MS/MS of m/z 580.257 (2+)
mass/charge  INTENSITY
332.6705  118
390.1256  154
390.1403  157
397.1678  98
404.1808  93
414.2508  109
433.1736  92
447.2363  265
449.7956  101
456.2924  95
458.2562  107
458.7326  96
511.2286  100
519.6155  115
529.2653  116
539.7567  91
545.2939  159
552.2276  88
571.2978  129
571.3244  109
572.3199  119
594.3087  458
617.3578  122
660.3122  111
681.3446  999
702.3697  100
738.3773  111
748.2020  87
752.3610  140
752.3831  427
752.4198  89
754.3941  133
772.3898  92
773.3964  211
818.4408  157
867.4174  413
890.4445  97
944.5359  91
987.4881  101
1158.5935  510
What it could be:
#1 EYDASFSNAR (0.90)
Formula: C49H70N14O19 | Calculated monoisotopic mass: 1158.4942 Da | Bonds covered: 4 of 9 | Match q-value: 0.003 | Order not fixed by the main ion series: E1-D3, S7-R10
Identified fragments:
390.1256 b(3)-H2O
447.2363 y(4)
594.3087 y(5)
681.3446 y(6)
752.3610 y(7)

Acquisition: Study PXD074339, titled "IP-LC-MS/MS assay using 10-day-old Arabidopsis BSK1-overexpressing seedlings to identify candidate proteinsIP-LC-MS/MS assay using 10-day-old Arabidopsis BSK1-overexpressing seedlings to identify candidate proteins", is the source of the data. The analysed material came from Arabidopsis thaliana. The sample: material: seedlings; time: 10 days; extract: anti-GFP immunoprecipitation. Proteolysis was carried out with trypsin. The spectra come from timsTOF Pro, and fragmentation was by CID.